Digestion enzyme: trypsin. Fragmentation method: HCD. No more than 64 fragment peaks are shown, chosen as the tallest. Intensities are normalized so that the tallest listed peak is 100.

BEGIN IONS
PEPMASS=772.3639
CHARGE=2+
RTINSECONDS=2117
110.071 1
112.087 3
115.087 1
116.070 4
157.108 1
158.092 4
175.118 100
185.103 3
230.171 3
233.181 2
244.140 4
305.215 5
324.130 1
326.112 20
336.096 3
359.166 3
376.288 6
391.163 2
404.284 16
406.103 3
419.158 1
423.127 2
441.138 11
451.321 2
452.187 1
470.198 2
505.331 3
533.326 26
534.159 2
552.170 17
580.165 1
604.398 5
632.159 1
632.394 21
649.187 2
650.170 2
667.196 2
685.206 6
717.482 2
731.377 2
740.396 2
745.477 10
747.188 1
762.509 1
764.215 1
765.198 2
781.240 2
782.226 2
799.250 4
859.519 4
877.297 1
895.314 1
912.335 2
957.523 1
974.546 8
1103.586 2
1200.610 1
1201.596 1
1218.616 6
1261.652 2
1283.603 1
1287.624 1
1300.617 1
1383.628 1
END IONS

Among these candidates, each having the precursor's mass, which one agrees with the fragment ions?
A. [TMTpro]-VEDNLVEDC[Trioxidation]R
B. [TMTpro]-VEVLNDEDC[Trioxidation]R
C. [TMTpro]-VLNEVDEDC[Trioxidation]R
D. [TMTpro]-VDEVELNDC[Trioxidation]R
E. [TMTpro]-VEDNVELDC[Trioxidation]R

B

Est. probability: 0.90
Fragment matches: 175.118 y1 | 326.112 y2 | 441.138 y3 | 685.206 y5 | 799.250 y6 | 912.335 y7 | 404.284 b1 | 533.326 b2 | 632.394 b3 | 745.477 b4 | 859.519 b5 | 974.546 b6 | 1103.586 b7 | 1218.616 b8 | 157.108 y1-H2O | 158.092 y1-NH3 | 423.127 y3-H2O | 552.170 y4-H2O | 667.196 y5-H2O | 781.240 y6-H2O | 782.226 y6-NH3 | 895.314 y7-NH3 | 957.523 b6-NH3 | 1200.610 b8-H2O | 1201.596 b8-NH3 | 376.288 a1 | 505.331 a2 | 604.398 a3 | 717.482 a4 | 112.087 imm R-NH3 | 305.215 cleaved tag